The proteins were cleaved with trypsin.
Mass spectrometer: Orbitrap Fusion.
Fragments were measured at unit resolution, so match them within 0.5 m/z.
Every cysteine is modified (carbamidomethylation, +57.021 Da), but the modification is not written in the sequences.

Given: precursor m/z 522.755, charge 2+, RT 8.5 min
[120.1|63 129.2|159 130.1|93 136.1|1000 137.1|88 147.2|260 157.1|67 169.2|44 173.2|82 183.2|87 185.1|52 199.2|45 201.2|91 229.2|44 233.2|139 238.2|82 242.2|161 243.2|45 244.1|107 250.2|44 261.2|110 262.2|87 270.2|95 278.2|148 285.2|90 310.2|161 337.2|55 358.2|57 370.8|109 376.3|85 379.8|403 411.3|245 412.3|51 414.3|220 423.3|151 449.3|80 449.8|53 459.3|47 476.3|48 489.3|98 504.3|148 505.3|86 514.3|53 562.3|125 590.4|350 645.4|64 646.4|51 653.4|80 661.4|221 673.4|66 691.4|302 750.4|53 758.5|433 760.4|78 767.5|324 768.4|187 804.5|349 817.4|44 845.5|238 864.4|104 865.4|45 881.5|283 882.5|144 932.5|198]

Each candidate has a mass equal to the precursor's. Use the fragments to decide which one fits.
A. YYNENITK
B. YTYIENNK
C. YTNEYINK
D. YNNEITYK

Option: D; peptide: YNNEITYK.

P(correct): 99%
Annotated peaks:
767.5	y6
881.5	y7
147.2	y1
411.3	y3
768.4	y6 isotope
310.2	y2
129.2	y1-H2O
278.2	b2
504.3	b4-NH3
882.5	y7 isotope
261.2	b2-NH3
864.4	y7-NH3
653.4	y5
750.4	y6-NH3
412.3	y3 isotope
865.4	y7-NH3 isotope
250.2	a2